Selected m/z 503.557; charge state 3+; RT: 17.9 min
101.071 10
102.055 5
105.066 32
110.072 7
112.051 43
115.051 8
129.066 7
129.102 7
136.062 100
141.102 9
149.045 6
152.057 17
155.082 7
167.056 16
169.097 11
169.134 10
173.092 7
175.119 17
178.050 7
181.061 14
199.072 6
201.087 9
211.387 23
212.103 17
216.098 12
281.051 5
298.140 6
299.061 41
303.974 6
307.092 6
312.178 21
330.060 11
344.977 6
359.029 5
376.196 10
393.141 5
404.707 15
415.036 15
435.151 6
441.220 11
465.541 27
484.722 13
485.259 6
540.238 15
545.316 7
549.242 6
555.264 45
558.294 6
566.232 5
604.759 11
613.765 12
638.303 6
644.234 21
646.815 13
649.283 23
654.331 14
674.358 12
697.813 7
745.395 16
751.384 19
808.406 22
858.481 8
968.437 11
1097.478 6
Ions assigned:
y4 555.264
y12+++ 465.541
y11++ 649.283
y7 808.406
y2 312.178
int(PAEEC(+57.02)G) 644.234
y6 751.384
y1 175.119
b3 212.103
y9-H2O++ 540.238
y7++ 404.707
y5 654.331
y8++ 484.722
y10++ 613.765
y10-H2O++ 604.759
y3 441.220
y8 968.437
y6++ 376.196
b2 115.051
y12++ 697.813
imm(H) 110.072
y9 1097.478
y9++ 549.242
int(PAE) 298.140
imm(E) 102.055
Candidate: GGPAEEC(+57.02)GPVNEHR (almost certain)
Calculated mass: 1507.6474 Da; Cleavages seen: 12 of 13; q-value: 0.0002; Source protein: Metabotropic glutamate receptor 2 (Grm2, Q14BI2); Location: 44-57; Species: Mus musculus; Neutral mass: 1507.649 Da; Residues the ladder does not order: none

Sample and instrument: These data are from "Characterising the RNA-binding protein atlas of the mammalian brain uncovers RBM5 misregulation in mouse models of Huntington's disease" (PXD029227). Source species: Mus musculus. Enzyme used for proteolysis: trypsin. Fragmentation was done with HCD.